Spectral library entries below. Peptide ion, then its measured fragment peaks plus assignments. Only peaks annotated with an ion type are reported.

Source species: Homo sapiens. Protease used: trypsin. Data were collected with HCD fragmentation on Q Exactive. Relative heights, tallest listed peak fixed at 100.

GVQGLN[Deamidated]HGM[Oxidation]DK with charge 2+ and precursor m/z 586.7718
101.071 / 30 = immonium Q;
110.071 / 13 = immonium H;
129.102 / 100 = a2;
130.086 / 6 = y1-NH3;
147.113 / 14 = y1;
157.097 / 31 = b2;
167.092 / 5 = int. HG-CO;
186.087 / 6 = int. QG;
195.088 / 4 = int. HG;
228.134 / 4 = int. VQ;
244.129 / 7 = y2-H2O;
262.140 / 6 = y2;
285.156 / 7 = b3;
299.171 / 2 = int. QGL;
342.177 / 6 = b4;
402.199 / 5 = y4-CH4SO;
466.196 / 11 = y4;
499.721 / 6 = y9-H2O²⁺;
500.214 / 13 = y9-NH3²⁺;
508.726 / 6 = y9²⁺;
539.258 / 7 = y5-CH4SO;
554.773 / 2 = precursor-CH4SO²⁺;
603.258 / 12 = y5;
654.285 / 5 = y6-CH4SO;
718.280 / 7 = y6;
824.389 / 10 = y8-CH4SO;
888.389 / 17 = y8;
952.447 / 4 = y9-CH4SO;
999.414 / 6 = y9-NH3
Probability correct: 0.98